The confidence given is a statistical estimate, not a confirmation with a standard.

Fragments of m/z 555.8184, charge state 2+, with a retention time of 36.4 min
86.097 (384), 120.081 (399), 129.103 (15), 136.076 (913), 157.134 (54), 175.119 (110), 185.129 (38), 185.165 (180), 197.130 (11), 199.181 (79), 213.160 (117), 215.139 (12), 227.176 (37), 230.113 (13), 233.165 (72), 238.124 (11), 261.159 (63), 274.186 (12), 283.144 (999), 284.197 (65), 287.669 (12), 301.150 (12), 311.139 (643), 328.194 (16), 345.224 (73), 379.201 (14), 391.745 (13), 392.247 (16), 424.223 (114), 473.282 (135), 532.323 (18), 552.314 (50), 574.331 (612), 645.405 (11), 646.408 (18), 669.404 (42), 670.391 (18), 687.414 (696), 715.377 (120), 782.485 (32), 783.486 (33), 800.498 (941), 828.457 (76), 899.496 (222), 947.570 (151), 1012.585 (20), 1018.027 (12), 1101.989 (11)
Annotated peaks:
y1+ +R	175.12
y2+ +V	274.19
y3+ +A	345.22
y4+ +Q	473.28
y5+ +T	574.33
y5++	287.67
y6+ +L	687.41
y7+ +L	800.50
y8+ +F	947.57
b2+ +YF	311.14
b3+ +L	424.22
y3-NH3+	328.19
y6-H2O+	669.40
y6-NH3+	670.39
y7-H2O+	782.49
y7-H2O++	391.75
a2+	283.14
int LT-H2O	197.13
int LL-CO	199.18
int LT	215.14
int LL	227.18
int TQ	230.11
int FL-CO	233.17
int FL	261.16
int TQA	301.15
immonium L/I	86.10
immonium F	120.08
immonium Y	136.08
What it could be:
- YFLLTQAVR | 99%
Modified residues: none | Formula: C53H83N13O13 | Calculated mass: 1109.6233 Da | Error: -1.0 ppm | Explained intensity: 86% | Taxon: Homo sapiens | Observed mass: 1109.622 Da | Stretches of unproven order: none

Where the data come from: Derived from Homo sapiens. Experimental condition: run type: fraction series; strain: Hep3B; material: cells; health: hepatocellular carcinoma; method: Q Exactive, data-dependent LC-MS/MS; fraction: fraction 19. Precursors were fragmented using HCD.